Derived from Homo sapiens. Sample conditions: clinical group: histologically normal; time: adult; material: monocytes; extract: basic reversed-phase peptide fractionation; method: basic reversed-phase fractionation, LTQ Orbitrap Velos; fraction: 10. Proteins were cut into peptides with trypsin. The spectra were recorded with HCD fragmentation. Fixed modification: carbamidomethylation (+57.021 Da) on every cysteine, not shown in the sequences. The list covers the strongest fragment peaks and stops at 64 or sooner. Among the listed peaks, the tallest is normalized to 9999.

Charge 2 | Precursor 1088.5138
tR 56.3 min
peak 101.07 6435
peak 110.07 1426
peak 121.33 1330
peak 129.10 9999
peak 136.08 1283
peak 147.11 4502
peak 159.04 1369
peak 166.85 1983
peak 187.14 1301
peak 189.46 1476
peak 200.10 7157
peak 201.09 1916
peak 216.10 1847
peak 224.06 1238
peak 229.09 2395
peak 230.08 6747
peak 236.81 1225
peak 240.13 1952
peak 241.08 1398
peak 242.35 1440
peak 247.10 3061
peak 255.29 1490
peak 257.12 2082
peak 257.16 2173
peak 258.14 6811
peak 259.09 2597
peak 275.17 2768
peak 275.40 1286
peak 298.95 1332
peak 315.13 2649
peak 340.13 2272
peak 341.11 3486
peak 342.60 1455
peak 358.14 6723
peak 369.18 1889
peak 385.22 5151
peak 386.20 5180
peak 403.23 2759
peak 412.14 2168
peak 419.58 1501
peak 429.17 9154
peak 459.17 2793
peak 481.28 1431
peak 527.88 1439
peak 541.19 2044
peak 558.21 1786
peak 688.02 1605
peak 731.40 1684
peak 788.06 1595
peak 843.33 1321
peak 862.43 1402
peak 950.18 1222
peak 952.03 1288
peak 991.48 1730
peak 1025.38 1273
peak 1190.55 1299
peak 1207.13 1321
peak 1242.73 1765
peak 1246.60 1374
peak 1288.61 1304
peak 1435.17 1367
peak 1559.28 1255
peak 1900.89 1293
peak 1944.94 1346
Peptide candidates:
1. [+43.0058]-DAQAEEEIKQEMNTLQQK: 0.99
Modified residues: carbamylation on the N-terminus | Formula: C88H146N26O36S | Precursor error: +0.8 ppm | Share of listed intensity explained: 55% | Measured neutral mass: 2175.013 Da | Order not fixed by the main ion series: E6-Q10, N13-L15
Peaks accounted for: 101.07: immonium Q, 129.10: y1-H2O, 147.11: y1, 159.04: b1, 230.08: b2, 257.16: y2-H2O, 258.14: y2-NH3, 275.17: y2, 340.13: b3-H2O, 341.11: b3-NH3, 358.14: b3, 385.22: y3-H2O, 386.20: y3-NH3, 403.23: y3, 412.14: b4-NH3, 429.17: b4, 459.17: AEEE internal, 541.19: b5-NH3, 558.21: b5, 731.40: y6, 862.43: y7, 991.48: y8